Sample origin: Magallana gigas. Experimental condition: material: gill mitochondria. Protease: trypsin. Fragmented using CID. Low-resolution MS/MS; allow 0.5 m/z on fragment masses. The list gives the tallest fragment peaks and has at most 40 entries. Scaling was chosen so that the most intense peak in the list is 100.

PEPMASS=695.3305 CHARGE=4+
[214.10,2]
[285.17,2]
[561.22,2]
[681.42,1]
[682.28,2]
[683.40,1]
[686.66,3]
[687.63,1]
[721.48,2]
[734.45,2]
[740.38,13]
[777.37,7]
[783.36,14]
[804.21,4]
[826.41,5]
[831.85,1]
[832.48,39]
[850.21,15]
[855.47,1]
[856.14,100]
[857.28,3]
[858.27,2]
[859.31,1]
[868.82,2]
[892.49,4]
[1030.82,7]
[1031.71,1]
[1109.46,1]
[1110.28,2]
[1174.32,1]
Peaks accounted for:
| m/z | ion |
|---|---|
| 214.10 | b2 |
| 740.38 | y19^3 |
| 783.36 | y20^3 |
| 804.21 | y13^2 |
| 832.48 | y21^3 |
| 850.21 | y22-NH3^3 or y22-H2O^3 |
| 856.14 | y22^3 |
| 892.49 | b16-H2O^2 |
| 1030.82 | y17^2 |
Peptide call: NVAFEGTPNLEGFYDFNSKDETKR
Posterior probability: 90%
PTMs: none | Formula: C123H180N32O42 | Precursor error: -0.1 ppm | Backbone bonds with an ion: 6 of 23 | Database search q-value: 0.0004 | Precursor neutral mass: 2777.293 Da